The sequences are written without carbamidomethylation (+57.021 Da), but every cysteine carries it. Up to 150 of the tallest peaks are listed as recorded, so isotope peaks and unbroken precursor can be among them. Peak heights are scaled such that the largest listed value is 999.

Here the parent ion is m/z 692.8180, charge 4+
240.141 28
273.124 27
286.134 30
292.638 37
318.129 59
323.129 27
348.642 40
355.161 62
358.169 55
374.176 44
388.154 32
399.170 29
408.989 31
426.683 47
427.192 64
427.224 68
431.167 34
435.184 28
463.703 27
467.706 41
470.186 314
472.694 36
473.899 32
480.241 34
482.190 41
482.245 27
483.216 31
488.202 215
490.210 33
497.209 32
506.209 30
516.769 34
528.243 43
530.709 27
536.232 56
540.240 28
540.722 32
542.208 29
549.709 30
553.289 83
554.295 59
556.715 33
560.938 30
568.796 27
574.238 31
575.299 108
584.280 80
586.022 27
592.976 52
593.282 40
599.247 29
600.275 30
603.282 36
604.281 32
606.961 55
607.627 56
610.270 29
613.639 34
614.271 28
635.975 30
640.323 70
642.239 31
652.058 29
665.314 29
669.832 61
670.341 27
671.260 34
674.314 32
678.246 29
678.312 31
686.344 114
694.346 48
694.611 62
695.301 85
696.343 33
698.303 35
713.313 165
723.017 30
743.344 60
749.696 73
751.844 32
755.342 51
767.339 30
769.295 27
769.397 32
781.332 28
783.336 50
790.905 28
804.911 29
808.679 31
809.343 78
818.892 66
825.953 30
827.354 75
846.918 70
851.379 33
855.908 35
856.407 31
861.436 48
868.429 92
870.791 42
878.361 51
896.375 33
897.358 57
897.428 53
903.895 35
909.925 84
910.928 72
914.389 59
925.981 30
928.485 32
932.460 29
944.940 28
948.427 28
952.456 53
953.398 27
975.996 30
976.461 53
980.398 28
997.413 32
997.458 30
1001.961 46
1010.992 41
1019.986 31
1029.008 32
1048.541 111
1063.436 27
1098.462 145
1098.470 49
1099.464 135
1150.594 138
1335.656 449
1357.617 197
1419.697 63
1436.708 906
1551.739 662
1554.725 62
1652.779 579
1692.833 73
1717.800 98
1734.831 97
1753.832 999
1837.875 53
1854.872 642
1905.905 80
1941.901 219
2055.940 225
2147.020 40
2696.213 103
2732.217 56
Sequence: EKDDPQNSTTTDTGETPRIEGFSSR
ID confidence: 90%
PTMs: none | Formula: C112H178N34O48 | Monoisotopic mass: 2767.2533 Da | Error: -3.7 ppm | Cleavages seen: 11 of 24 | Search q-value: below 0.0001 | Taxon: Escherichia coli | Measured neutral mass: 2767.243 Da
Annotated peaks: 1753.832 -> y16, 1436.708 -> y13, 1551.739 -> y14, 1854.872 -> y17, 1652.779 -> y15, 1335.656 -> y12, 470.186 -> b4-H2O, 2055.940 -> y19, 1941.901 -> y18, 488.202 -> b4, 713.313 -> b6, 1048.541 -> y9, 575.299 -> y10^2, 868.429 -> y16-H2O^2, 695.301 -> b6-H2O, 809.343 -> b7-H2O, 827.354 -> b7, 427.192 -> internal-PQNS, 1419.697 -> y13-NH3, 355.161 -> b3-H2O, 914.389 -> b8, 318.129 -> internal-TTD, 897.358 -> b8-NH3, 1837.875 -> y17-NH3, 1098.470 -> b10-H2O, 528.243 -> internal-PQNST, 348.642 -> b6-NH3^2, 896.375 -> b8-H2O, 997.413 -> b9-H2O

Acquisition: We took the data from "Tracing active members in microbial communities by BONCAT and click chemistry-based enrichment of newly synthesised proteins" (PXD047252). The study's record names Saccharomyces cerevisiae and Escherichia coli str. K-12 substr. W3110. The digesting enzyme was trypsin. Acquisition was done on Bruker Daltonics timsTOF series.